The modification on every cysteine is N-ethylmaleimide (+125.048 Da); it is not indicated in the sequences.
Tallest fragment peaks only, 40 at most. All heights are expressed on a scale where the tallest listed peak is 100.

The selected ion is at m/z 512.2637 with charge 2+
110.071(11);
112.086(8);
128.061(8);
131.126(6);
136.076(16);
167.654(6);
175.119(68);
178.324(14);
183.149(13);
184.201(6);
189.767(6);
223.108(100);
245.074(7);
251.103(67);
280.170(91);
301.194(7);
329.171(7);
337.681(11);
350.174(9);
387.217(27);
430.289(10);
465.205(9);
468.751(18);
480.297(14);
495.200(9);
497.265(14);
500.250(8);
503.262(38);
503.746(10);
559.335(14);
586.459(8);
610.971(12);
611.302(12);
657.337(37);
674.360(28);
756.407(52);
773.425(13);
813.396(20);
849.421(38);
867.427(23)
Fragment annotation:
| m/z | ion |
|---|---|
| 175.119 | y(1) +R |
| 430.289 | y(3) +VR |
| 559.335 | y(4) +E |
| 280.170 | y(4)²⁺ |
| 674.360 | y(5) +D |
| 337.681 | y(5)²⁺ |
| 773.425 | y(6) +V |
| 387.217 | y(6)²⁺ |
| 468.751 | y(7)²⁺ +Y |
| 251.103 | b(2) +SY |
| 350.174 | b(3) +V |
| 465.205 | b(4) +D |
| 849.421 | b(7) +EVR |
| 657.337 | y(5)-NH3 |
| 329.171 | y(5)-NH3²⁺ |
| 756.407 | y(6)-NH3 |
| 223.108 | a(2) |
| 503.262 | precursor-H2O²⁺ |
| 503.746 | precursor-NH3²⁺ |
| 500.250 | DEVR internal |
| 112.086 | imm(R-NH3) |
| 136.076 | imm(Y) |
First choice: SYVDEVRR [0.99]
Mods: none
Chemical formula: C43H70N14O15
Monoisotopic mass: 1022.5145 Da
Share of listed intensity explained: 78%
Bonds covered: 6 of 7
Neutral mass: 1022.513 Da

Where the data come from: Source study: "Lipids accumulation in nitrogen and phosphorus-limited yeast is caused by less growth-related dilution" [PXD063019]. Species in the dataset: Yarrowia lipolytica and Rhodotorula toruloides. The peptides come from proteins digested with trypsin. Precursor fragmentation: HCD.